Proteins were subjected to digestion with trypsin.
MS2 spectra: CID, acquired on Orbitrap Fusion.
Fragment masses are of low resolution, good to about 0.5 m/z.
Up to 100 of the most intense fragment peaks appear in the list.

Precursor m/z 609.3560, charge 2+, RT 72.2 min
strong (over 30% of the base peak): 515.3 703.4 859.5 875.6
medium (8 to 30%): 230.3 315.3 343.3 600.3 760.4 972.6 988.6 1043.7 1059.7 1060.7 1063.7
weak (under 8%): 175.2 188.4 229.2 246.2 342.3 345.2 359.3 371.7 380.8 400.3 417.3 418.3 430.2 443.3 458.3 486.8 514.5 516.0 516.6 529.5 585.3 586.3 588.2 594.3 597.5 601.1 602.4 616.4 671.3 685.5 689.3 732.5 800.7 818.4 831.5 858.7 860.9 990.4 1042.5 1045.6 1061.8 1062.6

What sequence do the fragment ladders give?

The neutral mass of the precursor (m/z 609.3560, 2+) is 1216.697 Da.

y-ion ladder, read starting at the C-terminus, from H2O plus a proton (19.018):
y1 175.2: +156.2 = R
y2 246.2: +71.0 = A
y3 359.3: +113.1 = L/I
y4 458.3: +99.0 = V
y5 529.5: +71.2 = A
y7 703.4: +173.9 = maybe S + S
y8 818.4: +115.0 = D
y9 875.6: +57.2 = G
Subtract the last y ion from the whole peptide (MH+): 342.1 = L/I with the terminal +229.16

b ladder, read from the N-terminal end, beginning with a proton (1.007):
b1 343.3: +342.3 = L/I with the terminal +229.16
b2 400.3: +57.0 = G
b3 515.3: +115.0 = D
b4 602.4: +87.1 = S
b5 689.3: +86.9 = S
b6 760.4: +71.1 = A
b7 859.5: +99.1 = V
b8 972.6: +113.1 = L/I
b9 1043.7: +71.1 = A
The whole peptide (MH+ - H2O) lies 156.0 above the last b ion, matching R

Matched peptide: (+229.16)-IGDSSAVIAR. Calculated mass: 1216.698 Da. The ladders do not distinguish L from I.

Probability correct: 0.99
Peaks accounted for:
- 175.2: y1
- 229.2: y2-17
- 246.2: y2
- 315.3: a1
- 342.3: y3-17
- 343.3: b1
- 359.3: y3
- 400.3: b2
- 458.3: y4
- 515.3: b3
- 529.5: y5
- 600.3: p-18^2
- 602.4: b4
- 671.3: b5-18
- 685.5: y7-18
- 689.3: b5
- 703.4: y7
- 760.4: b6
- 818.4: y8
- 859.5: b7
- 875.6: y9
- 972.6: b8
- 1043.7: b9